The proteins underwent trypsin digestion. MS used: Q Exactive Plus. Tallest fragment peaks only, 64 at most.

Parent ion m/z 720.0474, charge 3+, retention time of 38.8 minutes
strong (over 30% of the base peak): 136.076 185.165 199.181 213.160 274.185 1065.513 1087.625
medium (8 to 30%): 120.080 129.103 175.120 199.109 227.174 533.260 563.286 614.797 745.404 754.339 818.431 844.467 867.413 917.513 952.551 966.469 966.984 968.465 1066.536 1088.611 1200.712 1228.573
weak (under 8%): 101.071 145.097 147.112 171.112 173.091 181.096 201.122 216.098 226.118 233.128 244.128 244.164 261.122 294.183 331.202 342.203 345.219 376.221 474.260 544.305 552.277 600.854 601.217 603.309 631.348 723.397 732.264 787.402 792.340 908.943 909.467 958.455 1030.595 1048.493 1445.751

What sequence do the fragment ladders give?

A precursor at m/z 720.0474 with charge 3+ means a neutral mass of 2157.120 Da.

y fragments, read from the C-terminus, starting with one water and one proton (19.018):
y1 175.120: +156.102 = R
y2 274.185: +99.065 = V
y3 345.219: +71.034 = A
y4 474.260: +129.041 = E
y5 603.309: +129.049 = E
y7 818.431: +215.122 = a gap, perhaps K + S
y8 917.513: +99.082 = V
y9 1030.595: +113.082 = L/I
y10 1087.625: +57.030 = G
y11 1200.712: +113.087 = L/I
Gap from the last y ion to MH+: 957.42 = an unassigned stretch

b series, reading in from the N-terminus, initial value a proton (1.007):
b2 227.174: +226.167 = tentatively L/I + L/I
b3 342.203: +115.029 = D

The complement of y 1200.712 lies 616.22 from b 342.203: an unassigned stretch

These singly charged ions give only part of the sequence: [226.167]D[616.22]LGLV[215.122]EEAVR. Each L may be isoleucine.

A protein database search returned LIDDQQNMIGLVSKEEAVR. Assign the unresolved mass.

Gap 226.167 -> LI (226.168)
Gap 616.22 -> DQQNM (616.228)
Gap 215.122 -> SK (215.127)
Peptide mass: 2157.110 Da (calculated).

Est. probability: 0.99
Interpreted peaks: 199.181 -> a2, 274.185 -> y2, 1087.625 -> y10, 966.469 -> y17++, 818.431 -> y7, 227.174 -> b2, 175.120 -> y1, 917.513 -> y8, 1200.712 -> y11, 603.309 -> y5, 474.260 -> y4, 723.397 -> y13++, 544.305 -> y10++, 101.071 -> imm Q, 342.203 -> b3, 1445.751 -> y13, 1030.595 -> y9, 345.219 -> y3, 600.854 -> y11++